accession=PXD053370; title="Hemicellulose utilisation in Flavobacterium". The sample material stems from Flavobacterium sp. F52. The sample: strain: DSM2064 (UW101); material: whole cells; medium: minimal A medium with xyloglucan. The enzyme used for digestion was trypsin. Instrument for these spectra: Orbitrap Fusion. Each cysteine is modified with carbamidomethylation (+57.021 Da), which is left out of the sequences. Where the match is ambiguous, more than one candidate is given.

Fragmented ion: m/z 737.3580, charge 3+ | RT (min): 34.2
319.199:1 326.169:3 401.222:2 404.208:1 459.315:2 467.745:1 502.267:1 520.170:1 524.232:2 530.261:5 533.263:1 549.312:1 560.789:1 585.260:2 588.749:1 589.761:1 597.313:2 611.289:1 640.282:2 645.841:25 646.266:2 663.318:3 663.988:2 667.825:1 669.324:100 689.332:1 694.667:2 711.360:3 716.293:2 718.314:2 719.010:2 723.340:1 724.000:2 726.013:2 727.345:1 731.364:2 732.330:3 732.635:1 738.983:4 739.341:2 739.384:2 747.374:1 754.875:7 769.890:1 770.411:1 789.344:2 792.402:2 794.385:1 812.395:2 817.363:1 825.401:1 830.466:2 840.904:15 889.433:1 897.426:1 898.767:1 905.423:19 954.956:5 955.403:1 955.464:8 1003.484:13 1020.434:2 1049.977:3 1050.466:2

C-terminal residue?
Arginine, symbol R.

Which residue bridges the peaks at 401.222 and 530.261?
The spacing comes out at 129.039. That corresponds to glutamate (E), residue mass 129.043.

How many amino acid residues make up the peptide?
Its length is 21 residues.

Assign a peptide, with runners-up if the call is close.
1. GFPVEGDSMPPHEDGSIIIGR 99%

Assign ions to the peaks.
669.324 is y19(3+), 645.841 is y12(2+), 905.423 is y17(2+), 840.904 is y16(2+), 1003.484 is y19(2+), 955.464 is y18(2+) isotope, 754.875 is y14(2+), 530.261 is b5, 954.956 is y18(2+), 326.169 is PVE internal, 711.360 is y13(2+), 812.395 is y15(2+), 789.344 is b8, 401.222 is b4, 731.364 is parent-H2O(3+), 830.466 is y8, 597.313 is y11(2+), 502.267 is a5